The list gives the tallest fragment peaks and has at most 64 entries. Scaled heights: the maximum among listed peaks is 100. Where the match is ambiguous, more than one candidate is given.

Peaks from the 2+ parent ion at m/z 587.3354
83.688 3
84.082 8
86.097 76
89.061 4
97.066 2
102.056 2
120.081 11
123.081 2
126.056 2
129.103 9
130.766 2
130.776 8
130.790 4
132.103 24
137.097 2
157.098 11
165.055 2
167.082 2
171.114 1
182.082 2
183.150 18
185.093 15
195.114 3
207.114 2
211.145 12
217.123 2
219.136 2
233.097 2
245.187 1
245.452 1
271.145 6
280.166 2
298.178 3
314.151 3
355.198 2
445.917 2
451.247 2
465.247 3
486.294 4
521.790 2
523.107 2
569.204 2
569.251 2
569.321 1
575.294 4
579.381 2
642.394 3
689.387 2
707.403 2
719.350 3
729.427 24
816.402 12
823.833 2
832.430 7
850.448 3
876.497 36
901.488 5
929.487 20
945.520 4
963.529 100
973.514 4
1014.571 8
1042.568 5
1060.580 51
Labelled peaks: y1 +L (132.103), y2 +L (245.187), y7 (850.448), y8 +I (963.529), y9 +P (1060.580), b2 +LP (211.145), b7 (816.402), b8 +L (929.487), b9 +L (1042.568), y6-H2O (729.427), y7-H2O (832.430), y8-H2O (945.520), a2 (183.150), a8 (901.488), a9 (1014.571), immonium L/I (86.097), immonium E (102.056)
Interpretation: LPICM(ox)LELLL
Probability correct: 99%
Runners-up: none close
PTMs: oxidation on M5
Monoisotopic mass: 1172.6549 Da
Intensity explained: 65%
Backbone bonds with an ion: 6 of 9
Protein match: Putative adrenomedullin-5-like protein (ADM5, C9JUS6)
Observed mass: 1172.656 Da
Stretches of unproven order: C4-E7

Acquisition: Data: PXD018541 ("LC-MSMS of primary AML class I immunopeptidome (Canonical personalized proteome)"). Sample: Homo sapiens. Recorded for this sample: material: leukemic blasts; clinical group: acute myeloid leukemia; extract: MHC class I peptides. Measurement was carried out with no protease digestion. Measured on Q Exactive HF.